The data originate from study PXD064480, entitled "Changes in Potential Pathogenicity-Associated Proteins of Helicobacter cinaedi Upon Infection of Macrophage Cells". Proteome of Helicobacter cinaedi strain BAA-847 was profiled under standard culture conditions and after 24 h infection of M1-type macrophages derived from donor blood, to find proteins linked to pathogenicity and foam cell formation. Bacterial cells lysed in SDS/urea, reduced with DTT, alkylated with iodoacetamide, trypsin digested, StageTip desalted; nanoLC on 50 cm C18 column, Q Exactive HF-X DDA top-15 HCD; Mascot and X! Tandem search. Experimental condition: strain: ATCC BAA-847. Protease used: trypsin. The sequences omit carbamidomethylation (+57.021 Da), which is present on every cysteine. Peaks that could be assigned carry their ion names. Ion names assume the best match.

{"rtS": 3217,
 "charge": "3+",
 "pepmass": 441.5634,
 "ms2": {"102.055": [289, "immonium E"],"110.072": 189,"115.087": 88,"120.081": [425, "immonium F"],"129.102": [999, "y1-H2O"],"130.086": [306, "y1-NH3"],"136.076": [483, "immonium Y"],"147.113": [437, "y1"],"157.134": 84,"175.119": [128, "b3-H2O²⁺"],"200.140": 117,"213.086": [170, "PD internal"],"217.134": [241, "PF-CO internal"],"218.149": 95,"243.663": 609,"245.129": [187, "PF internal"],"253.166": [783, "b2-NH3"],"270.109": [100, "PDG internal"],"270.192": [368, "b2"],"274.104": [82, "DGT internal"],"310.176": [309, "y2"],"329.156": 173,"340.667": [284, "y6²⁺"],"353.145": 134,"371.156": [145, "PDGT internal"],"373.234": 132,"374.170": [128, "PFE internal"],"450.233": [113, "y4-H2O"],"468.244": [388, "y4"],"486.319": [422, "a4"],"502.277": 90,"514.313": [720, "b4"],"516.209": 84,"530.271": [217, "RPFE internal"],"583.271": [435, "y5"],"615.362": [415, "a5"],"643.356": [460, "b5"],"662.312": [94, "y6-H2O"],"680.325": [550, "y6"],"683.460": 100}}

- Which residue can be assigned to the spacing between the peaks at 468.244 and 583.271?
  That is a gap of 115.027, so it matches aspartate (D) (residue mass 115.027).

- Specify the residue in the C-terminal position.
  Residue: lysine (K).

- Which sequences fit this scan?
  {"IRPFEPDGTYK": "almost certain"}